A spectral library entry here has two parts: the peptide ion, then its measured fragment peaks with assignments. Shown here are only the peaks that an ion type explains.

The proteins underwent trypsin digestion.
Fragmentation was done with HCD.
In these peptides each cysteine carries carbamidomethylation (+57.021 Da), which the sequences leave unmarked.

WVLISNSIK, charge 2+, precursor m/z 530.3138
BEGIN PEAKS
[129.1020,38] [y1-H2O+]
[130.0862,14] [y1-NH3+]
[147.1133,19] [y1+]
[159.0914,67] [imm. W]
[173.1279,13] [internal IS-CO]
[201.1240,13] [internal IS]
[258.1593,100] [a2+]
[286.1538,33] [b2+]
[548.3078,30] [y5+]
[661.3884,32] [y6+]
[774.4684,86] [y7+]
[873.5457,30] [y8+]
END PEAKS
How sure: 0.99